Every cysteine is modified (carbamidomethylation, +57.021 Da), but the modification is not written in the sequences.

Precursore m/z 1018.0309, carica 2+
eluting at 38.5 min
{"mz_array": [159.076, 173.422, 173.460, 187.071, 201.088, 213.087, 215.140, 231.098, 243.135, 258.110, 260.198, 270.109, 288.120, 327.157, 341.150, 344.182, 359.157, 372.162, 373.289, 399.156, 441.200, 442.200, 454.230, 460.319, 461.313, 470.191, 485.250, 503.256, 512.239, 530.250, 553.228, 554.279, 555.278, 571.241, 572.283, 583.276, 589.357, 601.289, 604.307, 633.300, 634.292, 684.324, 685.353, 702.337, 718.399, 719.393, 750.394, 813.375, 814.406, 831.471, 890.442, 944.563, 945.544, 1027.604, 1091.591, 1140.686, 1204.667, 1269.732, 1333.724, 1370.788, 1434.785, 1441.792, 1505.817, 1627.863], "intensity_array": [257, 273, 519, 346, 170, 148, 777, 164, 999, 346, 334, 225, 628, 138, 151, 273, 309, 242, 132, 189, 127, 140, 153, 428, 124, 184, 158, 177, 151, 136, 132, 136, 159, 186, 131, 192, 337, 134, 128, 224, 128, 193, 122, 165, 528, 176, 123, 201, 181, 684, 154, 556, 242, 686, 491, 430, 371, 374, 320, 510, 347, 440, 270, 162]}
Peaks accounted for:
  260.198 y2
  460.319 y4
  589.357 y5
  718.399 y6
  831.471 y7
  944.563 y8
  1091.591 y9
  1204.667 y10
  1333.724 y11
  1434.785 y12
  1505.817 y13
  243.135 b2
  344.182 b3
  530.250 b5
  601.289 b6
  702.337 b7
  1027.604 y9-CH4SO
  1140.686 y10-CH4SO
  1269.732 y11-CH4SO
  1370.788 y12-CH4SO
  512.239 b5-H2O
  583.276 b6-H2O
  684.324 b7-H2O
  813.375 b8-H2O
  215.140 a2
  159.076 int TG
  187.071 int GE
  201.088 int EA
  213.087 int ET-H2O
  231.098 int ET
  258.110 int GEA
  270.109 int ETG-H2O
  288.120 int ETG
  359.157 int TGEA
  503.256 int EIM(+15.99)I
Best match: LETGEATEIM(+15.99)ILEESILK
Confidence: 99%
Mods: oxidation on M10; Formula: C88H151N19O33S; Matched intensity: 70%; Bonds covered: 13 of 17; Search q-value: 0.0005; From protein: ABC transporter, solute-binding protein (HMPREF0397_0121, D5RA86); Residues: 222-239; Protein's organism: Fusobacterium nucleatum; Neutral mass: 2034.047 Da; Stretches of unproven order: L1-E2, G4-E5, S15-I16, L17-K18

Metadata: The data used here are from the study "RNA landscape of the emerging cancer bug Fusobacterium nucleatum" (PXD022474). Sample source (organism): Fusobacterium nucleatum subsp. nucleatum ATCC 23726. Sample details: strain: ATCC 23726. Peptides were produced with trypsin as the protease. Peptides were fragmented with HCD and the spectra were recorded on Orbitrap Fusion.